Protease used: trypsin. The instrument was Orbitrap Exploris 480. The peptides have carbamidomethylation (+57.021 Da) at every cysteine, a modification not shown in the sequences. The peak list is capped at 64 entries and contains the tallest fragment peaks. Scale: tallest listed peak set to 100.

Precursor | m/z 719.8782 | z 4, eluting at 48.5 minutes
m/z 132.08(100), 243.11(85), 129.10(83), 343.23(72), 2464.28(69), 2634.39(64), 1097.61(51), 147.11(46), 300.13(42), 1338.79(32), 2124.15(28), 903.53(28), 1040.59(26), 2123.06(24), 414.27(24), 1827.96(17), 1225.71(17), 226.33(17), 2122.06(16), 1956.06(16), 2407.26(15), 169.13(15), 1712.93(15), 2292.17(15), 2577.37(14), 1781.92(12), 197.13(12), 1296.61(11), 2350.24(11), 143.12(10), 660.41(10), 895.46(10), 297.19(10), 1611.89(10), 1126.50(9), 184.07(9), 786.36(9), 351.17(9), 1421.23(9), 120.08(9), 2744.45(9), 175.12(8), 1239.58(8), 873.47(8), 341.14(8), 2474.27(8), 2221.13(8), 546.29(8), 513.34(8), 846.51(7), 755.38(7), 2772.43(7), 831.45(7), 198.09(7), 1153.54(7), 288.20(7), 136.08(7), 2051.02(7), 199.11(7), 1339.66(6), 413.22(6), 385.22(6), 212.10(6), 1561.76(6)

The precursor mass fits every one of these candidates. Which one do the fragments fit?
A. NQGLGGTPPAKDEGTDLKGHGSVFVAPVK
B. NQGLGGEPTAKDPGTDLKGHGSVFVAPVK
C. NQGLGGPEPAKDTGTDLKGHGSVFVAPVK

C.

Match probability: 0.99
Assignments:
147.11,y1 +K
343.23,y3 +PV
414.27,y4 +A
513.34,y5 +V
660.41,y6 +F
846.51,y8 +SV
903.53,y9 +G
1040.59,y10 +H
1097.61,y11 +G
1225.71,y12 +K
1338.79,y13 +L
1611.89,y16 +GTD
1712.93,y17 +T
1827.96,y18 +D
1956.06,y19 +K
2124.15,y21 +PA
2350.24,y23 +PE
2407.26,y24 +G
2464.28,y25 +G
2577.37,y26 +L
2634.39,y27 +G
243.11,b2 +NQ
300.13,b3 +G
413.22,b4 +L
129.10,y1-18
2744.45,y28-18
385.22,a4
169.13,int(PV-28)
197.13,int(PV)
212.10,int(GGP)
297.19,int(PAK)
341.14,int(GGPE)
120.08,imm F